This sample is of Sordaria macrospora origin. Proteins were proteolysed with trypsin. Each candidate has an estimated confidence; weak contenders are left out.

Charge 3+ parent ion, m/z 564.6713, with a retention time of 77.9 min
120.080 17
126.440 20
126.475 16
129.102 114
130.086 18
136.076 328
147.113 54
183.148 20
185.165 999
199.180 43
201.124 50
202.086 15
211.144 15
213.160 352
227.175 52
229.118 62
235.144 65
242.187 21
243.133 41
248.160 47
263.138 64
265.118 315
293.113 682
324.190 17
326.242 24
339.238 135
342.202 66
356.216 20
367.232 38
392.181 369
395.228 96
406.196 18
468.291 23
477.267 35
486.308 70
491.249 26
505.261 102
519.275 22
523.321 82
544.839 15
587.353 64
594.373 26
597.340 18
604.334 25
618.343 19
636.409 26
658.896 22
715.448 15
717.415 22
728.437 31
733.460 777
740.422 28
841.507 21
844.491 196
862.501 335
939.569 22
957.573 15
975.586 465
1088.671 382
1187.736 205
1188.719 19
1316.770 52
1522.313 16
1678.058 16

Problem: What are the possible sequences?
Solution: IVYEVLLEPLKFTK (prob. 99%)

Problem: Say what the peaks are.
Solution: y1 = 147.113, y2 = 248.160, y3 = 395.228, y4 = 523.321, y5 = 636.409, y6 = 733.460, y6++ = 367.232, y7 = 862.501, y8 = 975.586, y9 = 1088.671, y9++ = 544.839, y10 = 1187.736, y10++ = 594.373, y11 = 1316.770, y11++ = 658.896, y12++ = 740.422, b2 = 213.160, b4 = 505.261, b5 = 604.334, b6 = 717.415, y1-H2O = 129.102, y1-NH3 = 130.086, y6-H2O = 715.448, y7-H2O = 844.491, y8-H2O = 957.573, a2 = 185.165, a4 = 477.267, PL-CO internal = 183.148, LL-CO internal = 199.180, EV-CO internal = 201.124, PL internal = 211.144, LL internal = 227.175, EV internal = 229.118, VY-CO internal = 235.144, LK internal = 242.187, LE internal = 243.133, VY internal = 263.138, YE-CO internal = 265.118, YE internal = 293.113, EVL-H2O internal = 324.190, VLL internal = 326.242, PLK internal = 339.238, EVL internal = 342.202, LLE internal = 356.216, VYE internal = 392.181, PLKF internal = 486.308, VYEV internal = 491.249, PLKFT internal = 587.353, F immonium = 120.080, Y immonium = 136.076